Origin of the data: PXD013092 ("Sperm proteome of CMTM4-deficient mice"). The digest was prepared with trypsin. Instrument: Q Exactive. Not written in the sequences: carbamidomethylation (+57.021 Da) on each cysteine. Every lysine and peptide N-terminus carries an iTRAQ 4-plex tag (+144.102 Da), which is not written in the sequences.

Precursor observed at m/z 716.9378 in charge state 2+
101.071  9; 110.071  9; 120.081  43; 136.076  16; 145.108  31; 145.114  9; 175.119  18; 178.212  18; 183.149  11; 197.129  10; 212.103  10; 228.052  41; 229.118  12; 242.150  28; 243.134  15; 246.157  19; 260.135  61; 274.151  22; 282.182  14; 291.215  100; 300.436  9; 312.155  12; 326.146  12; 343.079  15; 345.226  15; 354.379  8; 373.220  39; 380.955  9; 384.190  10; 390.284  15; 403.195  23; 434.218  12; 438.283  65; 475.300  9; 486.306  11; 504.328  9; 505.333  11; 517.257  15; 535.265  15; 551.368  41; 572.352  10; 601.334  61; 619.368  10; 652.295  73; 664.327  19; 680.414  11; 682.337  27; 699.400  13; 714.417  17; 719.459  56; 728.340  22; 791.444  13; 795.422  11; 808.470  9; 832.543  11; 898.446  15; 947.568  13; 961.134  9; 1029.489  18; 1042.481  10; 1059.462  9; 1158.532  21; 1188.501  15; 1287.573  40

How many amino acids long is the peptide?
The peptide has 10 residues.

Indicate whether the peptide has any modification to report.
No modification to report.

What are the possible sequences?
DIIDLPALFK
Assignment confidence: 99%
Close rivals: -

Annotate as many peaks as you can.
y(1)+: 291.22
y(2)+: 438.28
y(3)+: 551.37
y(5)+: 719.46
y(6)+: 832.54
y(7)+: 947.57
b(1)+: 260.14
b(2)+: 373.22
b(3)+: 486.31
b(4)+: 601.33
b(5)+: 714.42
a(2)+: 345.23
int LPA: 282.18
immonium F: 120.08
intact tag: 145.11

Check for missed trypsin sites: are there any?
Count: 0.

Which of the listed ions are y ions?
y1, y2, y3, y5, y6 and y7.

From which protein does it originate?
Protein-arginine deiminase type-2 (Padi2, Q08642), residues 573 to 582.

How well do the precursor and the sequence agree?
A theoretical m/z of 716.9363 puts the error at +2.1 ppm.